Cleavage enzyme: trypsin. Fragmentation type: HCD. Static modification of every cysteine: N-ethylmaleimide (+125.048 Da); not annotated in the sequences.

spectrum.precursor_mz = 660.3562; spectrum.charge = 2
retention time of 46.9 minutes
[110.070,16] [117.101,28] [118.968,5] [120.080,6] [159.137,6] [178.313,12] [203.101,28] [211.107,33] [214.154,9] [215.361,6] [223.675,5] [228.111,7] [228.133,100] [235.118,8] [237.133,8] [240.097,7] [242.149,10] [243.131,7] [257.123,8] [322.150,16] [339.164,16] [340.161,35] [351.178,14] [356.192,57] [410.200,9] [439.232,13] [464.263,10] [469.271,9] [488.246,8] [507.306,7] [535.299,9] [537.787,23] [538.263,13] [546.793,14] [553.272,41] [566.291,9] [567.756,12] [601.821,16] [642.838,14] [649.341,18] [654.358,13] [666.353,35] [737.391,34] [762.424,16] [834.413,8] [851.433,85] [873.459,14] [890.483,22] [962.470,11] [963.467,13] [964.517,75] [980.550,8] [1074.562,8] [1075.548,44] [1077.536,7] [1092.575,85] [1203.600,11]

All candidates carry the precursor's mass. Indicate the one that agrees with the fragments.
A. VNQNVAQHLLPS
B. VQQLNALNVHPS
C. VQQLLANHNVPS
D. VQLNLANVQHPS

B
Matched b and y ions stand at 1 for A, 15 for B, 9 for C and 6 for D.

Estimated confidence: very high
Assigned peaks:
110.070,imm(H)
203.101,y2
211.107,b2-NH3
214.154,QL-CO internal
228.133,b2
235.118,HP internal
237.133,VH internal
242.149,QL internal
257.123,QQ internal
322.150,y3-H2O
339.164,b3-NH3
340.161,y3
351.178,NVH internal
356.192,b3
439.232,y4
464.263,LNVH internal
469.271,b4
537.787,y10-H2O++
546.793,y10++
553.272,y5
566.291,b5-NH3
601.821,y11-H2O++
654.358,b6
666.353,y6
737.391,y7
834.413,y8-NH3
851.433,y8
964.517,y9
980.550,b9
1074.562,y10-H2O
1075.548,y10-NH3
1092.575,y10
1203.600,y11-NH3